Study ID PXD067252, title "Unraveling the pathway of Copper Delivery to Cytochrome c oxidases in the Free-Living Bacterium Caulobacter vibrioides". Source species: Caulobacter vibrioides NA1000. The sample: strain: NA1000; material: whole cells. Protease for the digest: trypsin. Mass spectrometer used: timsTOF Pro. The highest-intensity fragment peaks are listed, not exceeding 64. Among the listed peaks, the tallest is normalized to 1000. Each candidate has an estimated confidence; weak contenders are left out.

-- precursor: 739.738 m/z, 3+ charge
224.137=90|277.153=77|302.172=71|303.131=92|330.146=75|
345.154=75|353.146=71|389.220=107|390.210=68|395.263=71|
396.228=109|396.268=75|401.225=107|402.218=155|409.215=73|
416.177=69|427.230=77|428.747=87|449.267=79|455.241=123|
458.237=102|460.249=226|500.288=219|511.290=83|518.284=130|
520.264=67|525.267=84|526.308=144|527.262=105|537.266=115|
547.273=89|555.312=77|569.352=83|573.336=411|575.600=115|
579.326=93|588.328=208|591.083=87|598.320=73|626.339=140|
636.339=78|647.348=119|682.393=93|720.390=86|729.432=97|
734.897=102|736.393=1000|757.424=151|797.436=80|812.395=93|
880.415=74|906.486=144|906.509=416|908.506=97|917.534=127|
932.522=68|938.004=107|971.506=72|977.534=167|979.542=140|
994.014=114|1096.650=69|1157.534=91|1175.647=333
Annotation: 277.153 = int(IY) | 389.220 = y4 | 401.225 = b4 | 460.249 = y5 | 500.288 = b5 | 573.336 = y6 | 579.326 = y12-H2O++ | 588.328 = y12++ | 626.339 = b7-H2O | 729.432 = a8 | 736.393 = y7 | 757.424 = b8 | 906.509 = y9 | 971.506 = b10 | 977.534 = y10 | 994.014 = y21-H2O++ | 1175.647 = y12
Top hit: VIMGVGSIVDAPTAGIYIANGAK
Assignment confidence: confident
PTMs: none; Chemical formula: C99H165N25O30S; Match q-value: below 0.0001; Source protein: 4-hydroxy-2-oxoglutarate aldolase/2-dehydro-3-deoxyphosphogluconate aldolase (CCNA_01562, A0A0H3C6Y5); Location: 71-93; Protein's organism: Caulobacter vibrioides; Neutral mass: 2216.192 Da; Order not fixed by the main ion series: V1-G4, G6-I8, V9-D10, P12-T13, G15-I16, N20-K23